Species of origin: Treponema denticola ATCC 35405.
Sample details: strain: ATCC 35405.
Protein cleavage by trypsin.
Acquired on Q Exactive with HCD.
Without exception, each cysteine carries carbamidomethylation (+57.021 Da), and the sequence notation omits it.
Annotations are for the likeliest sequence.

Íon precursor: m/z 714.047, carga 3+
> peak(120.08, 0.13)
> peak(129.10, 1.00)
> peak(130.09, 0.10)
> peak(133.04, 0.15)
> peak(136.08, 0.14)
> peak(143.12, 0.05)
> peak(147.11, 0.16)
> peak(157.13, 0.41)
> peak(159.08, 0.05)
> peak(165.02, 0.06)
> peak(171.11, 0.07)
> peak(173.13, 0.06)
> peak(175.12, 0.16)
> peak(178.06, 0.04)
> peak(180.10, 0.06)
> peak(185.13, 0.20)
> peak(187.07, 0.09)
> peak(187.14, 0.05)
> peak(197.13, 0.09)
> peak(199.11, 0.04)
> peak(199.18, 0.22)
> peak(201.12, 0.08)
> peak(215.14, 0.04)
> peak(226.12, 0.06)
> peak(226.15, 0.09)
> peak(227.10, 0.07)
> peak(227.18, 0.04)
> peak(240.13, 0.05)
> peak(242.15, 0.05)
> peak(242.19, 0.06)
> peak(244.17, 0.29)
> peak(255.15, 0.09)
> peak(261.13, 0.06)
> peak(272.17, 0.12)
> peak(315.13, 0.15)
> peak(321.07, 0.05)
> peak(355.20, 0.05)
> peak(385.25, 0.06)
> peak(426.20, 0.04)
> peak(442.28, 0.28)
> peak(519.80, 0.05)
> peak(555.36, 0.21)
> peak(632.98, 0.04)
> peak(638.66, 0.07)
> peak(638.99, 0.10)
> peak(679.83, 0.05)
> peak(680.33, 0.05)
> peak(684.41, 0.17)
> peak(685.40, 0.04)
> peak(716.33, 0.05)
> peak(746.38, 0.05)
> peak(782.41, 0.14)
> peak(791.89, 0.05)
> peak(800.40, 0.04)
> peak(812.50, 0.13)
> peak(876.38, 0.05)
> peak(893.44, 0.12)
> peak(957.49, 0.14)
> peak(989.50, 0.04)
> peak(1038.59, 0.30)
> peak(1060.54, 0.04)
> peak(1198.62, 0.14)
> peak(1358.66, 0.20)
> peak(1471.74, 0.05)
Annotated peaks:
y1: 175.12
y2: 272.17
y3: 385.25
y5: 555.36
y6: 684.41
y7: 812.50
y9: 1038.59
y9²⁺: 519.80
y10: 1198.62
y11: 1358.66
y11²⁺: 679.83
y12: 1471.74
y13²⁺: 800.40
y15²⁺: 893.44
y16²⁺: 957.49
y16³⁺: 638.66
b2: 227.18
y2-NH3: 255.15
y13-NH3²⁺: 791.89
a2: 199.18
internal GEQ: 315.13
internal PEK: 355.20
Imm-C(cam): 133.04
y16³⁺+i: 638.99
y11²⁺+i: 680.33
Peptide call: LLKGEQICCPEKEGLLPR (99%)
Modified residues: only the fixed ones
Molecular formula: C92H158N26O28S2
Calculated mass: 2139.1180 Da
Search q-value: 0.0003
Protein: Glycine reductase complex selenoprotein GrdB2 (grdB-2, Q73KU8)
Location: 156-173
Species: Treponema denticola
Precursor neutral mass: 2139.119 Da